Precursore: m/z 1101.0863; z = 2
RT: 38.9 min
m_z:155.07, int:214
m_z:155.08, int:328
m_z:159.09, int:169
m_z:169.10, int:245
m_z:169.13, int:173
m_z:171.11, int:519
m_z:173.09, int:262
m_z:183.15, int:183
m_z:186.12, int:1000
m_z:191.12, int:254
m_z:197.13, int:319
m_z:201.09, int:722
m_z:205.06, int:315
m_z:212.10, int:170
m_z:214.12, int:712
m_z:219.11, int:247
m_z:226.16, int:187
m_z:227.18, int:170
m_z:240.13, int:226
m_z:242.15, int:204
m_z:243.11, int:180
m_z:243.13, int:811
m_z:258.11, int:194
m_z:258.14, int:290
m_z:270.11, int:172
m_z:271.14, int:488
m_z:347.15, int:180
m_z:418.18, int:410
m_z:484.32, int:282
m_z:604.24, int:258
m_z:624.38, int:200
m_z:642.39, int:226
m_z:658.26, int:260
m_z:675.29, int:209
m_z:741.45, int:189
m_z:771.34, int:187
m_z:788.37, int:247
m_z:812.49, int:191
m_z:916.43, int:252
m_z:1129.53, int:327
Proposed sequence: NVGM[Oxidation]GEAIQNVKLLESAVAEL (high)
Intensity explained: 70%
Bond coverage: 8 of 20
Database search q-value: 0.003
From protein: Large ribosomal subunit protein uL5 (rplE, A0A0K2G9J7)
Residues: 73-93
Species: Nitrospira moscoviensis
Ions assigned:
214.12  b2 +NV
271.14  b3 +G
418.18  b4 +M[Oxidation]
604.24  b6 +GE
675.29  b7 +A
788.37  b8 +I
916.43  b9 +Q
1129.53  b11 +NV
243.13  y2-H2O
658.26  b7-NH3
771.34  b8-NH3
186.12  a2
171.11  internal AV
173.09  internal EA-CO
201.09  internal EA
205.06  internal GM[Oxidation]
227.18  internal LL
240.13  internal SAV-H2O
242.15  internal IQ
243.11  internal QN
258.11  internal GEA
258.14  internal SAV
484.32  internal KLLE

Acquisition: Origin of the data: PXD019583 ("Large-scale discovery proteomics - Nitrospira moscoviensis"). Species of origin: Nitrospira moscoviensis. The sample: strain: M-1; genome: NZ_CP011801.1; material: cells; medium: NOB mineral salts medium with nitrite; setting: membrane bioreactor, steady state; extract: membrane protein fraction (DDM solubilised). The proteins underwent chymotrypsin digestion. MS/MS acquired on Q Exactive.